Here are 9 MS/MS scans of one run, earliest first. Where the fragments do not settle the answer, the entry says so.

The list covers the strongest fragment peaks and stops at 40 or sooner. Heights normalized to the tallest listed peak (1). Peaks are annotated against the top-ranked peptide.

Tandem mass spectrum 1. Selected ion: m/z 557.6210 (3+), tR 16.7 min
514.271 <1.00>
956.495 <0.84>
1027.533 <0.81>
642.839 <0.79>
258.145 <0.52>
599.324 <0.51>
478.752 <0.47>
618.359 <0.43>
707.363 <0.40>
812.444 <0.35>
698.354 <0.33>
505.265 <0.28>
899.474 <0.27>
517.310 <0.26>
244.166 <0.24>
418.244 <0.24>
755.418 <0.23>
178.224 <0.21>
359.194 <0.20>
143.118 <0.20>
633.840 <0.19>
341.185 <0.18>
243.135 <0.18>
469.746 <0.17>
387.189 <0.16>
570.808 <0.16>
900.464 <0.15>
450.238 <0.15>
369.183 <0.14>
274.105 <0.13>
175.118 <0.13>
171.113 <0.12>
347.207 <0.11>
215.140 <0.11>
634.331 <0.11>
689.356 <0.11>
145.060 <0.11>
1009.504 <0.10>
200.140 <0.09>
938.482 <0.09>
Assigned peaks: [(514.271, "y11++"), (956.495, "y10"), (1027.533, "y11"), (642.839, "y14++"), (258.145, "b3"), (599.324, "y13++"), (478.752, "y10++"), (618.359, "y6"), (707.363, "y15++"), (812.444, "y8"), (698.354, "b16++"), (505.265, "y11-H2O++"), (899.474, "y9"), (517.310, "y5"), (418.244, "y4"), (755.418, "y7"), (359.194, "a4"), (143.118, "GL-CO internal"), (633.840, "y14-H2O++"), (243.135, "LE internal"), (469.746, "y10-H2O++"), (387.189, "b4"), (570.808, "y12++"), (450.238, "y9++"), (369.183, "b4-H2O"), (274.105, "ESG internal"), (175.118, "y1"), (171.113, "GL internal"), (347.207, "y3"), (215.140, "LE-CO internal"), (634.331, "y14-NH3++"), (145.060, "b2"), (1009.504, "y11-H2O"), (938.482, "y10-H2O")]
Interpretation: SGLESGIAGSGHTVAATR [99%]
Elemental formula: C68H115N23O26

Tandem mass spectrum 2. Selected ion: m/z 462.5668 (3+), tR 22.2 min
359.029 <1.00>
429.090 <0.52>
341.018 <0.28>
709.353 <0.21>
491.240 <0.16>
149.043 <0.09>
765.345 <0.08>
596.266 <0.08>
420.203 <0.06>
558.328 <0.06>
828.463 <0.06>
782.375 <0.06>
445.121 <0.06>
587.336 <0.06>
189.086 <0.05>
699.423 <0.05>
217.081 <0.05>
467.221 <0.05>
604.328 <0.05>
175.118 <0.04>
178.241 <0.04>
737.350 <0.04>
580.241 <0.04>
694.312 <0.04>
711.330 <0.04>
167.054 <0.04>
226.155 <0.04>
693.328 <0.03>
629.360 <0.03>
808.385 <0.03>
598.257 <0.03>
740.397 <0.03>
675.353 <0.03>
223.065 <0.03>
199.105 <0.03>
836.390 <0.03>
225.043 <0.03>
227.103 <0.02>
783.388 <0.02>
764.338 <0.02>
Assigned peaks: [(491.240, "y4"), (420.203, "y3"), (782.375, "b7"), (604.328, "y5"), (175.118, "y1"), (580.241, "b5-H2O"), (711.330, "b6"), (693.328, "b6-H2O"), (598.257, "b5"), (675.353, "y6")]
Interpretation: ETHETLAIAMNR [90%]
Elemental formula: C57H96N18O20S

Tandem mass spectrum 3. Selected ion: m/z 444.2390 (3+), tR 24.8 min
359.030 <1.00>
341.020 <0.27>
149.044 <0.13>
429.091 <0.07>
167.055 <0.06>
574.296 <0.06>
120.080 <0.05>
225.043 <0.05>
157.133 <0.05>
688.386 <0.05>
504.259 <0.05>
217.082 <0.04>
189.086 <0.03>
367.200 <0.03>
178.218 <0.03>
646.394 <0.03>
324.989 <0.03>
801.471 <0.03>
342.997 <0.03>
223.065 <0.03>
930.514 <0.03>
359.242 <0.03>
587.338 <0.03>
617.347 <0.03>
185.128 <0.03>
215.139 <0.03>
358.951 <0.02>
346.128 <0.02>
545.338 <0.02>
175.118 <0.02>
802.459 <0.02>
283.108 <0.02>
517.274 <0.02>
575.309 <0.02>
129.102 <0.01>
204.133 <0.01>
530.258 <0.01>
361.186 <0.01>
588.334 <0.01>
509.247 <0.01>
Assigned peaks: [(157.133, "a2"), (688.386, "y6"), (504.259, "y4"), (367.200, "y3"), (801.471, "y7"), (930.514, "y8"), (617.347, "y5"), (185.128, "b2"), (129.102, "y1-H2O"), (204.133, "y2"), (530.258, "b5")]
Interpretation: LASEELAIHYGK [90%]
Elemental formula: C60H95N15O19
Probable co-eluting peptide: AHGGVSVFGGVGER/3 at m/z 443.56, with y1 175.118, y3 361.186, b6 509.247, y5 517.274, y6 574.296

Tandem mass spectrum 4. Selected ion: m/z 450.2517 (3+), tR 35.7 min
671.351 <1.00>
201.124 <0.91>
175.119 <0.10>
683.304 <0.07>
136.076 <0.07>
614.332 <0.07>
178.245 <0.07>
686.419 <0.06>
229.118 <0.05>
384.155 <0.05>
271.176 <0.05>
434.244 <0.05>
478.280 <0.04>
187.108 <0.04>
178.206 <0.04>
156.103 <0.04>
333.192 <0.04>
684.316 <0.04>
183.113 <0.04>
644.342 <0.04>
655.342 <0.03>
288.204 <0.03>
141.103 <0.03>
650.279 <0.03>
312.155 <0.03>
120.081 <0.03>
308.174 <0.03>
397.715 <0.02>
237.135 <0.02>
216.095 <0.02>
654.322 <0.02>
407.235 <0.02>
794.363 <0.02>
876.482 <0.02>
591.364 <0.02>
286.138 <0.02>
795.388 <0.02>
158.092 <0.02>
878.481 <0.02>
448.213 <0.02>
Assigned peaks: [(478.280, "b5"), (333.192, "y2"), (644.342, "y5"), (308.174, "b3"), (237.135, "b2"), (407.235, "b4"), (591.364, "b6"), (448.213, "y3")]
Interpretation: VHAVALNPVDWK [90%]
Elemental formula: C63H97N17O16

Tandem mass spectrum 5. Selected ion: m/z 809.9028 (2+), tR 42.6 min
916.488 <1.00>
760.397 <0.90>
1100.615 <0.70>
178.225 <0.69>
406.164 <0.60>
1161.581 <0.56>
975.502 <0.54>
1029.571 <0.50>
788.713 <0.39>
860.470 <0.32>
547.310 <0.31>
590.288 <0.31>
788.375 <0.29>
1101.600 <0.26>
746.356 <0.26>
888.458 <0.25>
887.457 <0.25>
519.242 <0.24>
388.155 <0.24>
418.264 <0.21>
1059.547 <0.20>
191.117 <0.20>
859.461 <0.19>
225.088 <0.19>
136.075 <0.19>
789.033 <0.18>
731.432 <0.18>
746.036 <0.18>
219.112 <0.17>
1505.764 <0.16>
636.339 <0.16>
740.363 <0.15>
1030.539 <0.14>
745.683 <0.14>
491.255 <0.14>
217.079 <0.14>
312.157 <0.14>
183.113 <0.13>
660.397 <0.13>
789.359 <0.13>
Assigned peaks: [(1161.581, "y10"), (975.502, "y9"), (860.470, "y8"), (547.310, "y5"), (418.264, "y4"), (731.432, "y7"), (312.157, "b3-H2O"), (183.113, "b2-H2O"), (660.397, "y6")]
Interpretation: ISEQWDEAIETGIK [99%]
Elemental formula: C71H111N17O26

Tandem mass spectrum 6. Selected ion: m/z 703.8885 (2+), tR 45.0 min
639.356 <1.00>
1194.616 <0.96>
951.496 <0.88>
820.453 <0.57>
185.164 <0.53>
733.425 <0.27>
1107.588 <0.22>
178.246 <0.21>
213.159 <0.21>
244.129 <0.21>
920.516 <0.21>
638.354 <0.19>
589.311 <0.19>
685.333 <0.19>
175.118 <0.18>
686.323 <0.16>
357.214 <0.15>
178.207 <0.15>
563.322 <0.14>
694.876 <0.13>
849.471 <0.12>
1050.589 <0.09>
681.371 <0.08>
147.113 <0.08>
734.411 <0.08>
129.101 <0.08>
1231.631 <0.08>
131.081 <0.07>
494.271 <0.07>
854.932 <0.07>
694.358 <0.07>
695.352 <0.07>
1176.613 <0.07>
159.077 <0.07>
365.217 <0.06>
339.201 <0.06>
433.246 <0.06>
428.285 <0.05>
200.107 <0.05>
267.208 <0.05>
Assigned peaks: [(1194.616, "y12"), (951.496, "y9"), (820.453, "y8"), (185.164, "a2"), (733.425, "y7"), (1107.588, "y11"), (213.159, "b2"), (244.129, "VSG internal"), (175.118, "y1"), (357.214, "b4"), (563.322, "y5"), (694.876, "precursor-H2O++"), (1176.613, "y12-H2O"), (339.201, "b4-H2O")]
Interpretation: LVSGVMSGITSSLR [99%]
Elemental formula: C59H107N17O20S

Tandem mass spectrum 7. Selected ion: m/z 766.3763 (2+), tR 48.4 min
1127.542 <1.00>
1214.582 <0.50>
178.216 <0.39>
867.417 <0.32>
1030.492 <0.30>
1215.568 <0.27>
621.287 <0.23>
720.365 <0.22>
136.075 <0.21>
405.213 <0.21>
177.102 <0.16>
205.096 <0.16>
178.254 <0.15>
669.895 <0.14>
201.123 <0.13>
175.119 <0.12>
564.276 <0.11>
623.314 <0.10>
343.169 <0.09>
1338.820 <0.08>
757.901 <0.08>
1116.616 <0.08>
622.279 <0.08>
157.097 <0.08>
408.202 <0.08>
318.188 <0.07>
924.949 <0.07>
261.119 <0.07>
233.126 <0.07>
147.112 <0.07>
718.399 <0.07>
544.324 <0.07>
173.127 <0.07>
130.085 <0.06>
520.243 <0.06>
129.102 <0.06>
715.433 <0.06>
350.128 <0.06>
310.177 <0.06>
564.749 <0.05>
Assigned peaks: [(1127.542, "b10"), (1214.582, "y10"), (867.417, "y7"), (1030.492, "y8"), (621.287, "y5"), (720.365, "y6"), (136.075, "Y immonium"), (405.213, "b4"), (177.102, "a2"), (205.096, "b2"), (201.123, "IS internal"), (175.119, "y1"), (564.276, "y9++"), (318.188, "b3"), (520.243, "y4")]
Interpretation: GFISPYFVTDTER [99%]
Elemental formula: C71H102N16O22

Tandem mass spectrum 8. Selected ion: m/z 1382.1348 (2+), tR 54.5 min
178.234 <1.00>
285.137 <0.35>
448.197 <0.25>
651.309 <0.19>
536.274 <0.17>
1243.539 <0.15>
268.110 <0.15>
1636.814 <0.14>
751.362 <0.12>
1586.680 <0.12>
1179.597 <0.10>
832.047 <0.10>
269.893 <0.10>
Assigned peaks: [(285.137, "b2"), (448.197, "b3"), (651.309, "y6"), (536.274, "y5")]
Interpretation: FHYGPDTYFDNEVSVLEVDGNFAK [60%] or another sequence or form [40%]

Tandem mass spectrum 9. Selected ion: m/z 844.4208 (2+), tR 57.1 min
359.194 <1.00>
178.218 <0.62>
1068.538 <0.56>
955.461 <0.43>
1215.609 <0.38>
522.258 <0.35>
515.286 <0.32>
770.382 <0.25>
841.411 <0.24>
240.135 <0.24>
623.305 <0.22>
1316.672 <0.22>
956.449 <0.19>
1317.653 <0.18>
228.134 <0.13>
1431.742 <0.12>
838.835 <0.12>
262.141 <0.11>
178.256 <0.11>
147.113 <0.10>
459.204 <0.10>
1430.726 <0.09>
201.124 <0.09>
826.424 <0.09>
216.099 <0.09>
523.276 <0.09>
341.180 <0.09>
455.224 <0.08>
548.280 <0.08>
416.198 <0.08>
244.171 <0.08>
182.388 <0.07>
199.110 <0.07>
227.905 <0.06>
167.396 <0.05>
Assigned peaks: [(359.194, "y3"), (1068.538, "y9"), (955.461, "y8"), (1215.609, "y10"), (522.258, "y4"), (770.382, "y6"), (841.411, "y7"), (240.135, "b3-H2O"), (623.305, "y5"), (228.134, "LN internal"), (262.141, "y2"), (147.113, "y1"), (201.124, "SL internal"), (216.099, "NT internal"), (341.180, "y3-H2O"), (455.224, "b5-H2O")]
Interpretation: GSLNTFLNAFTYPDK [99%]
Elemental formula: C78H114N18O24

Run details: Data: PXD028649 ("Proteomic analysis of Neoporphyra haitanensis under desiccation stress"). Source species: Pyropia haitanensis. Conditions of this sample: material: thalli; treatment: desiccation to 5% relative water content. The protein sample was treated with trypsin for digestion. Note that the data were acquired on Orbitrap Fusion Lumos with HCD fragmentation.